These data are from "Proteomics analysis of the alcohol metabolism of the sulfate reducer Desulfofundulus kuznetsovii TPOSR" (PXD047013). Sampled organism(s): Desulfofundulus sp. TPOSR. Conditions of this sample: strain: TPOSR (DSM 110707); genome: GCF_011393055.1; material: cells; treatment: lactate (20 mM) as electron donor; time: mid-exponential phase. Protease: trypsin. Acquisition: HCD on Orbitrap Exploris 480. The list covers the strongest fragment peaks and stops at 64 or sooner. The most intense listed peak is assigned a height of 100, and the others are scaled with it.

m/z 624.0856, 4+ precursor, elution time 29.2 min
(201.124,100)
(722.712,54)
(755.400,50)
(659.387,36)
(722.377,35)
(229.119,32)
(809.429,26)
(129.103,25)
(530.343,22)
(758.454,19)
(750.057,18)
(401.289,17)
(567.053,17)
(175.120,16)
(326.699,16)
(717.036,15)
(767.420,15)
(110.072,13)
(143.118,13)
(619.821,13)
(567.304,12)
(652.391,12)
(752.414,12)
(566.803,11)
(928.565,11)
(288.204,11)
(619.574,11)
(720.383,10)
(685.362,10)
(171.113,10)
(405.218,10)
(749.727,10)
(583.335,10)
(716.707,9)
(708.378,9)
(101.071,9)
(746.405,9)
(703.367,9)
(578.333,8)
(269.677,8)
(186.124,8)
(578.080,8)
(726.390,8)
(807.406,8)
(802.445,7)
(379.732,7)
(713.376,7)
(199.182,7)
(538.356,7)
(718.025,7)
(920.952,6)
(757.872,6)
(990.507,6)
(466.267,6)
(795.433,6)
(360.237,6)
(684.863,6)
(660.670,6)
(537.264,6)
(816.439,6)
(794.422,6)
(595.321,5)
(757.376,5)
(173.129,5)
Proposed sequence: AVIITDSDHVILSAVQPETVAHR and a sodium ion in place of a proton (+21.982 Da), position not fixed by the fragments
Assignment confidence: 0.30
Also possible: none
Annotation: 175.120 [y1]; 583.335 [y5]; 809.429 [y7]; 405.218 [y7^2]; 171.113 [b2]; 722.377 [b7]; 537.264 [b10^2]; 684.863 [b13-H2O^2]; 720.383 [b14-H2O^2]; 143.118 [a2]; 619.574 [p-H2O^4]; 619.821 [p-NH3^4]; 101.071 [imm(Q)]; 110.072 [imm(H)]